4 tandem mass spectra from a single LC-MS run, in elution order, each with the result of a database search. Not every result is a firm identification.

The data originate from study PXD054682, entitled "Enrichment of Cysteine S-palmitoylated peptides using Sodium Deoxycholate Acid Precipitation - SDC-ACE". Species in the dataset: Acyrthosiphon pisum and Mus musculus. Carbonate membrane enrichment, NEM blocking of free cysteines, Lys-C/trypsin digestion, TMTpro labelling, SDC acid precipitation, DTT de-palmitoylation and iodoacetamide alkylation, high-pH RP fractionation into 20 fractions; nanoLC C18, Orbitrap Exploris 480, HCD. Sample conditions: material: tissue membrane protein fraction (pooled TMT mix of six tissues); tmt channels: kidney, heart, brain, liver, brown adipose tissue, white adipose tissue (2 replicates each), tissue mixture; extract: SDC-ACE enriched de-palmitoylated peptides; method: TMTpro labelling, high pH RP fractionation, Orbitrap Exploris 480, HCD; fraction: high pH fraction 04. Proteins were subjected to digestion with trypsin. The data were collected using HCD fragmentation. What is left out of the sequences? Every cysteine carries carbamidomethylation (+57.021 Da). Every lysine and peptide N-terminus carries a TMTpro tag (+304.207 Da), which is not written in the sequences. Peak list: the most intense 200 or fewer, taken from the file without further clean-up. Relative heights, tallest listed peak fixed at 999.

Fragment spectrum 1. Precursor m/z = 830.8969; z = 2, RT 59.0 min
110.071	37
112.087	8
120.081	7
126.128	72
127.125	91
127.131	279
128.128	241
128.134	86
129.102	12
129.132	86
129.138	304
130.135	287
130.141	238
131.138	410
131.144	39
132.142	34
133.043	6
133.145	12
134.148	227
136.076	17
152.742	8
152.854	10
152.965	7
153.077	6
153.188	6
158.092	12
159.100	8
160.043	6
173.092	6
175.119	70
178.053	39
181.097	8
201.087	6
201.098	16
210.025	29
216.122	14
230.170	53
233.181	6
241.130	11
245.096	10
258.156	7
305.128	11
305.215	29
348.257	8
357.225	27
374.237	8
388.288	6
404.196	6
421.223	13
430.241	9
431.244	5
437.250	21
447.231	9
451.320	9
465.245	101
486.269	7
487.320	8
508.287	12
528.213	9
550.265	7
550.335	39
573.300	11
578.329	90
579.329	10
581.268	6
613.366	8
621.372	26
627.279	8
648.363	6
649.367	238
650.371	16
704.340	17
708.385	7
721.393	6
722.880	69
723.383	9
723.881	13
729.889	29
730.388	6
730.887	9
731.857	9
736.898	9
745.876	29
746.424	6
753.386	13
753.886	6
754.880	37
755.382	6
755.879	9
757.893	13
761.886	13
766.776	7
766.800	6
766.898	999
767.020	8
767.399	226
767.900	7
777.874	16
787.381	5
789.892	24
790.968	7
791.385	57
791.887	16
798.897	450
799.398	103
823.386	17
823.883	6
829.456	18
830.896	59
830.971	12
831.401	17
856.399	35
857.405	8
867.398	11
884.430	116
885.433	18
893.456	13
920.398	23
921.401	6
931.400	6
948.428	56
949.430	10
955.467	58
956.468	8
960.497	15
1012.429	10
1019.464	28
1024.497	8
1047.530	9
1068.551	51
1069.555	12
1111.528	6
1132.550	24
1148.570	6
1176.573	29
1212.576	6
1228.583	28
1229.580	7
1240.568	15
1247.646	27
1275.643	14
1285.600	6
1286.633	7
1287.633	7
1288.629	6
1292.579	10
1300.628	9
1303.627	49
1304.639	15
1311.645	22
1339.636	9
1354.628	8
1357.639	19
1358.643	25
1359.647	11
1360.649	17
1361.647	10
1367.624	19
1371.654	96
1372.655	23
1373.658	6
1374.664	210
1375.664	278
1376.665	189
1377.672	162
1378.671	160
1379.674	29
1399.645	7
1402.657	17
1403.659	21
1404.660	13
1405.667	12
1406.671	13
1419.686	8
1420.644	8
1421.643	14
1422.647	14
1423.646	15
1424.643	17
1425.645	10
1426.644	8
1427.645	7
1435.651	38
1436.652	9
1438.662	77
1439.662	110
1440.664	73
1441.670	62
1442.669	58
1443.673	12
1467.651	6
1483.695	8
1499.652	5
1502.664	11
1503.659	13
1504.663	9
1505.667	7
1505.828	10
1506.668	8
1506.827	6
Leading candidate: CLAPM(+15.99)MSEVM(+15.99)R (0.85) / something unlisted (0.15)
Peaks accounted for: imm. R-NH3 = 112.087 | reporter ion = 126.128 | reporter ion = 127.125 | reporter ion = 127.131 | reporter ion = 128.128 | reporter ion = 128.134 | reporter ion = 129.132 | reporter ion = 129.138 | reporter ion = 130.135 | reporter ion = 130.141 | reporter ion = 131.138 | reporter ion = 131.144 | reporter ion = 132.142 | imm. C(cam) = 133.043 | reporter ion = 133.145 | reporter ion = 134.148 | y(1)-NH3 = 158.092 | y(1) = 175.119 | y(2)-CH4SO = 258.156 | y(2)-NH3 = 305.128 | cleaved tag = 305.215 | y(3)-CH4SO = 357.225 | y(3)-NH3 = 404.196 | y(3) = 421.223 | a(1) = 437.250 | b(1) = 465.245 | y(4)-CH4SO = 486.269 | y(4) = 550.265 | a(2) = 550.335 | y(5)-CH4SO = 573.300 | b(2) = 578.329 | b(2) 13C = 579.329 | a(3) = 621.372 | b(3) = 649.367 | b(3) 13C = 650.371 | y(6)-CH4SO = 704.340 | b(4) = 746.424 | precursor-CH4SO²⁺ = 798.897 | precursor-CH4SO²⁺ 13C = 799.398 | b(5)-CH4SO = 829.456 | precursor²⁺ = 830.896 | precursor²⁺ 13C = 831.401 | b(5) = 893.456 | y(8)-CH4SO = 948.428 | y(8)-CH4SO 13C = 949.430 | b(6)-CH4SO = 960.497 | y(8) = 1012.429 | y(9)-CH4SO = 1019.464 | b(6) = 1024.497 | b(7)-CH4SO = 1047.530 | b(7) = 1111.528 | y(10)-CH4SO = 1132.550 | b(8)-CH4SO = 1176.573 | a(8) = 1212.576 | b(8) = 1240.568 | b(9)-CH4SO = 1275.643 | a(9) = 1311.645 | b(9) = 1339.636

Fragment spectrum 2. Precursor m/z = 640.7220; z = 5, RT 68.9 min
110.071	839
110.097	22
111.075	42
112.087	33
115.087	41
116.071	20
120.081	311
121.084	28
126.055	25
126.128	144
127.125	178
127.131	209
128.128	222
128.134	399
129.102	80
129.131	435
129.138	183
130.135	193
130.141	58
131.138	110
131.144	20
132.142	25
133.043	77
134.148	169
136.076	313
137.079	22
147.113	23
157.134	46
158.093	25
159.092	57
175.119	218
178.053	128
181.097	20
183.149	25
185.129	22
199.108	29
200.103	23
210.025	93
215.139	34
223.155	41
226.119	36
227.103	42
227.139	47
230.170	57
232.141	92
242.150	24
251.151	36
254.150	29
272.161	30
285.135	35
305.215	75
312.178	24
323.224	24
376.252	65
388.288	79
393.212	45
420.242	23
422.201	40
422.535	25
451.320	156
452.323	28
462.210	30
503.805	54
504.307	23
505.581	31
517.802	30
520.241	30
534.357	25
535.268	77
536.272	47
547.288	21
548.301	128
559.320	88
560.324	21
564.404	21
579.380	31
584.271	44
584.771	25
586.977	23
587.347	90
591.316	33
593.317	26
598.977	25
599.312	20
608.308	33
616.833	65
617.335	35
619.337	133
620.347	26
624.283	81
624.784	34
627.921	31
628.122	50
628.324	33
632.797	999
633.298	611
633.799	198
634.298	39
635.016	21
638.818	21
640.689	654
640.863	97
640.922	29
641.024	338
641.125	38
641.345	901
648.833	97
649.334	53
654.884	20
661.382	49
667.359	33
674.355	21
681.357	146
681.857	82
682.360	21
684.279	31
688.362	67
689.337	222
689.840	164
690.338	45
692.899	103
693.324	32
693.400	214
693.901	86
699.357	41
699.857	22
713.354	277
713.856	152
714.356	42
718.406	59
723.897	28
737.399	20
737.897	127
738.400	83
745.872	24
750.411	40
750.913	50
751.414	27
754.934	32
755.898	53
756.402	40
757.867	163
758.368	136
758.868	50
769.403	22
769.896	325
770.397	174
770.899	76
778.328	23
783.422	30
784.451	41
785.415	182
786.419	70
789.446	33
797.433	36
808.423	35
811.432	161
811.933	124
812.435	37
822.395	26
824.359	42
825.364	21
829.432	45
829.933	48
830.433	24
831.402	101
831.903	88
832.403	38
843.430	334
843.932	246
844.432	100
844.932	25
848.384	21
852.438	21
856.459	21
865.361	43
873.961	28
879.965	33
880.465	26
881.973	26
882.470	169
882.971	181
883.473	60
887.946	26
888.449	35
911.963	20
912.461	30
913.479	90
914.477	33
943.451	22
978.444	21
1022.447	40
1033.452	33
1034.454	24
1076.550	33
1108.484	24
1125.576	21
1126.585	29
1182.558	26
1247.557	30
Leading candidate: ALREPYM(+15.99)DEIFHLPQAQRYCEGR (0.99)
Peaks accounted for: imm. H = 110.071 | imm. H 13C = 111.075 | imm. R-NH3 = 112.087 | imm. F = 120.081 | imm. F 13C = 121.084 | reporter ion = 126.128 | reporter ion = 127.125 | reporter ion = 127.131 | reporter ion = 128.128 | reporter ion = 128.134 | reporter ion = 129.131 | reporter ion = 129.138 | reporter ion = 130.135 | reporter ion = 130.141 | reporter ion = 131.138 | reporter ion = 131.144 | reporter ion = 132.142 | imm. C(cam) = 133.043 | reporter ion = 134.148 | imm. Y = 136.076 | imm. Y 13C = 137.079 | y(1)-NH3 = 158.093 | y(1) = 175.119 | y(3)²⁺ = 181.097 | internal EP-CO = 199.108 | internal QA = 200.103 | internal HL-CO = 223.155 | internal PQ = 226.119 | internal EP = 227.103 | y(2) = 232.141 | internal HL = 251.151 | internal FH = 285.135 | cleaved tag = 305.215 | b(3)²⁺ = 323.224 | b(1) = 376.252 | y(10)³⁺ = 422.201 | y(10)³⁺ 13C = 422.535 | y(12)³⁺ = 505.581 | b(6)²⁺ = 517.802 | y(8)²⁺ = 520.241 | y(9)²⁺ = 584.271 | y(9)²⁺ 13C = 584.771 | b(7)²⁺ = 591.316 | b(12)³⁺ = 608.308 | y(10)-NH3²⁺ = 624.283 | y(10)-NH3²⁺ 13C = 624.784 | precursor-CH4SO⁵⁺ = 627.921 | precursor-CH4SO⁵⁺ 13C = 628.122 | precursor-CH4SO⁵⁺ 13C2 = 628.324 | y(10)²⁺ = 632.797 | y(10)²⁺ 13C = 633.298 | y(10)²⁺ 13C2 = 633.799 | y(10)²⁺ 13C3 = 634.298 | b(8)²⁺ = 648.833 | b(8)²⁺ 13C = 649.334 | y(5) = 684.279 | y(11)²⁺ = 689.337 | y(11)²⁺ 13C = 689.840 | y(11)²⁺ 13C2 = 690.338 | b(9)²⁺ = 713.354 | b(9)²⁺ 13C = 713.856 | b(9)²⁺ 13C2 = 714.356 | y(12)²⁺ = 757.867 | y(12)²⁺ 13C = 758.368 | y(12)²⁺ 13C2 = 758.868 | b(10)²⁺ = 769.896 | b(10)²⁺ 13C = 770.397 | b(10)²⁺ 13C2 = 770.899 | y(13)-H2O²⁺ = 822.395 | y(13)²⁺ = 831.402 | y(13)²⁺ 13C = 831.903 | y(13)²⁺ 13C2 = 832.403 | b(11)²⁺ = 843.430 | b(11)²⁺ 13C = 843.932 | b(11)²⁺ 13C2 = 844.432 | b(11)²⁺ 13C3 = 844.932 | y(14)²⁺ = 887.946 | y(14)²⁺ 13C = 888.449 | b(12)²⁺ = 911.963 | b(12)²⁺ 13C = 912.461 | y(8)-NH3 = 1022.447 | y(10)-NH3 = 1247.557
Likely interfering peptide: DLSYCLSGMYDHR (3+), giving y(2) = 312.178 | y(6) = 778.328 | b(4) = 783.422 | y(7) = 865.361 | b(5) = 943.451 | y(8) = 978.444

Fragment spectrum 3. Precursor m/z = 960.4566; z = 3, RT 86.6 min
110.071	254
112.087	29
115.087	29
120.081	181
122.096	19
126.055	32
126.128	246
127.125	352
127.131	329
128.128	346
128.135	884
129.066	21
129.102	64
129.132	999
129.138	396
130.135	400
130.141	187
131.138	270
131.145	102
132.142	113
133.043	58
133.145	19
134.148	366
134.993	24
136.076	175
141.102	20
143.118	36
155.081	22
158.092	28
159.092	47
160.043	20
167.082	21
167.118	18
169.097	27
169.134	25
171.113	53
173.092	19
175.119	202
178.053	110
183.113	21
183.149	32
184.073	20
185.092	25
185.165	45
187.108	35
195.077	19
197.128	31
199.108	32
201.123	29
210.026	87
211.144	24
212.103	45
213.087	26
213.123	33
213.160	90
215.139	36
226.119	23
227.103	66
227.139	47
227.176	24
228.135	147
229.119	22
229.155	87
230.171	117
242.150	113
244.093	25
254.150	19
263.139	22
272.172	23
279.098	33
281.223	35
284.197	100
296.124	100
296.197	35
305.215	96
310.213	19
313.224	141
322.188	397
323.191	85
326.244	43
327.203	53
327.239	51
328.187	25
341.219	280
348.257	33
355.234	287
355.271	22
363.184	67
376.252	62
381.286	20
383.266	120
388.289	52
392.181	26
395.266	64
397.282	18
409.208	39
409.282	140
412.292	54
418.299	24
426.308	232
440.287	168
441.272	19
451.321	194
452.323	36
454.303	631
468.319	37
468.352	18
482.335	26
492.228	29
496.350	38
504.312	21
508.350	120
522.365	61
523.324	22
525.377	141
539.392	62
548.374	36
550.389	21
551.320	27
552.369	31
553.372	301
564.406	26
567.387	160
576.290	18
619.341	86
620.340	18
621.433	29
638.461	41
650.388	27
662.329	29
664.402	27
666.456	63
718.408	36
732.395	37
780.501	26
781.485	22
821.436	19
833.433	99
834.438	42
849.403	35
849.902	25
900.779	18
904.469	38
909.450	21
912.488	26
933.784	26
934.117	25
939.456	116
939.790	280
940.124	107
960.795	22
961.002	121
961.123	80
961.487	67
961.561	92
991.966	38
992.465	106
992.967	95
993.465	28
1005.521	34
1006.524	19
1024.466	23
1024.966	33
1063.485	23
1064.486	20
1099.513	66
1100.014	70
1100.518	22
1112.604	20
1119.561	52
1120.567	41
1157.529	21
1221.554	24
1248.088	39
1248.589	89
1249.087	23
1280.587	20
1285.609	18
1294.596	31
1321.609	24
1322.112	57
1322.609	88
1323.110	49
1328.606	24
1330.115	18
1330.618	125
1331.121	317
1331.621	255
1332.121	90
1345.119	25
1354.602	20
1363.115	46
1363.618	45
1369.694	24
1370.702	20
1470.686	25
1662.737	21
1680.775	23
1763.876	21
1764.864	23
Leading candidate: AQDVDATNPNYEIMCM(+15.99)IRDFR (0.45) / AQDVDATNPNYEIM(+15.99)CMIRDFR (0.45)
Localization is not certain.
Peaks accounted for for the first candidate: imm. R-NH3 = 112.087 | imm. F = 120.081 | reporter ion = 126.128 | reporter ion = 127.125 | reporter ion = 127.131 | reporter ion = 128.128 | reporter ion = 128.135 | reporter ion = 129.132 | reporter ion = 129.138 | reporter ion = 130.135 | reporter ion = 130.141 | reporter ion = 131.138 | reporter ion = 131.145 | reporter ion = 132.142 | imm. C(cam) = 133.043 | reporter ion = 133.145 | reporter ion = 134.148 | imm. Y = 136.076 | y(1)-NH3 = 158.092 | y(1) = 175.119 | cleaved tag = 305.215 | y(2) = 322.188 | y(2) 13C = 323.191 | a(1) = 348.257 | b(1) = 376.252 | b(2) = 504.312 | y(4)-NH3 = 576.290 | b(3) = 619.341 | b(3) 13C = 620.340 | b(4) = 718.408 | b(5) = 833.433 | b(5) 13C = 834.438 | b(6) = 904.469 | b(7) = 1005.521 | b(7) 13C = 1006.524 | b(8) = 1119.561 | b(8) 13C = 1120.567

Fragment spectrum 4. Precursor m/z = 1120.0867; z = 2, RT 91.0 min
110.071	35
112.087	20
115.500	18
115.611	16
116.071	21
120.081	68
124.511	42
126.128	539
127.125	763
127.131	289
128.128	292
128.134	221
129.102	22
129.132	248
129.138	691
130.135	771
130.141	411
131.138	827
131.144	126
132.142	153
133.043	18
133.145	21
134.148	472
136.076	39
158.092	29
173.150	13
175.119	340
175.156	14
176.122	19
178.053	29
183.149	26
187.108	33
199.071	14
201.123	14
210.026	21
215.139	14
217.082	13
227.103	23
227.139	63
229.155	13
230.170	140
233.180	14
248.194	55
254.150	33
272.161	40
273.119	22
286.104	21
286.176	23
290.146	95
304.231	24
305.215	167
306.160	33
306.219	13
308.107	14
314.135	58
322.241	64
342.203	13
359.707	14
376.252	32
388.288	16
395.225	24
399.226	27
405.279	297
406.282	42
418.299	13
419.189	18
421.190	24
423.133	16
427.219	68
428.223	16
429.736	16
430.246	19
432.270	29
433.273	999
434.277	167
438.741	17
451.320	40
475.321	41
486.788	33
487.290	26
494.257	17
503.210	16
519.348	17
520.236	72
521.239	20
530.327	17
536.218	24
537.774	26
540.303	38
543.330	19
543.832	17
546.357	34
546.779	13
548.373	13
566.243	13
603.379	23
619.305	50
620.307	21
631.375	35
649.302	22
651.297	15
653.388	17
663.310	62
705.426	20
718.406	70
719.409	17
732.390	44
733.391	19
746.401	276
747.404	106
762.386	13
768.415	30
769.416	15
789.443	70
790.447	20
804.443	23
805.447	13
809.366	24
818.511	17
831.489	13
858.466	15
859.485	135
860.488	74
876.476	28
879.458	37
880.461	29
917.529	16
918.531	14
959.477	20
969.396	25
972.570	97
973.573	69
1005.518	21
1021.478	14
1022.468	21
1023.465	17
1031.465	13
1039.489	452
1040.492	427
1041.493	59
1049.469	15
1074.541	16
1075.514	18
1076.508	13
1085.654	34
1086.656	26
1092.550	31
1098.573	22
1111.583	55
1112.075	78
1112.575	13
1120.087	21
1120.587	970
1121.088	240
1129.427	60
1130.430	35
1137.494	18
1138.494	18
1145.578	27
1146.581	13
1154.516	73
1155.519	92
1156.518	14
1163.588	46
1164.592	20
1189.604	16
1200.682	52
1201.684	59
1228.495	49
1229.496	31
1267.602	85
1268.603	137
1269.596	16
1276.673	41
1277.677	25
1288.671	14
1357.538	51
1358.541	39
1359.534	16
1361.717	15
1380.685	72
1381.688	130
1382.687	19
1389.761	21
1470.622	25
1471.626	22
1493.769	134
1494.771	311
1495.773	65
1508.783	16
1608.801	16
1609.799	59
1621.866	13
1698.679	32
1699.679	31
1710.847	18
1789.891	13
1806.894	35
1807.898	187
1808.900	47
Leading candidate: QPTDIILDCFLVTEDR (0.99)
Peaks accounted for: imm. R-NH3 = 112.087 | imm. F = 120.081 | reporter ion = 126.128 | reporter ion = 127.125 | reporter ion = 127.131 | reporter ion = 128.128 | reporter ion = 128.134 | reporter ion = 129.132 | reporter ion = 129.138 | reporter ion = 130.135 | reporter ion = 130.141 | reporter ion = 131.138 | reporter ion = 131.144 | reporter ion = 132.142 | imm. C(cam) = 133.043 | reporter ion = 133.145 | reporter ion = 134.148 | y(1)-NH3 = 158.092 | y(1) = 175.119 | y(1) 13C = 176.122 | internal TD-H2O = 199.071 | internal VT = 201.123 | internal TD = 217.082 | y(2)-NH3 = 273.119 | y(2) = 290.146 | cleaved tag = 305.215 | cleaved tag 13C = 306.219 | internal CF = 308.107 | internal PTD = 314.135 | internal DII = 342.203 | a(1) = 405.279 | a(1) 13C = 406.282 | y(3) = 419.189 | internal CFL = 421.190 | internal DCF = 423.133 | internal PTDI = 427.219 | internal PTDI 13C = 428.223 | b(1) = 433.273 | b(1) 13C = 434.277 | y(4)-NH3 = 503.210 | y(4) = 520.236 | y(4) 13C = 521.239 | b(2) = 530.327 | internal LDCF = 536.218 | internal PTDII = 540.303 | a(3) = 603.379 | y(5) = 619.305 | y(5) 13C = 620.307 | b(3) = 631.375 | internal PTDIIL = 653.388 | a(4) = 718.406 | a(4) 13C = 719.409 | y(6) = 732.390 | y(6) 13C = 733.391 | b(4) = 746.401 | b(4) 13C = 747.404 | a(5) = 831.489 | b(5) = 859.485 | b(5) 13C = 860.488 | y(7) = 879.458 | y(7) 13C = 880.461 | b(6) = 972.570 | b(6) 13C = 973.573 | y(8)-H2O = 1021.478 | y(8)-NH3 = 1022.468 | y(8)-NH3 13C = 1023.465 | y(8) = 1039.489 | y(8) 13C = 1040.492 | y(8) 13C2 = 1041.493 | b(7) = 1085.654 | b(7) 13C = 1086.656 | precursor²⁺ = 1120.087 | y(9)-NH3 = 1137.494 | y(9)-NH3 13C = 1138.494 | y(9) = 1154.516 | y(9) 13C = 1155.519 | y(9) 13C2 = 1156.518 | b(8) = 1200.682 | b(8) 13C = 1201.684 | y(10) = 1267.602 | y(11) = 1380.685 | y(12) = 1493.769 | y(13) = 1608.801 | y(15) = 1806.894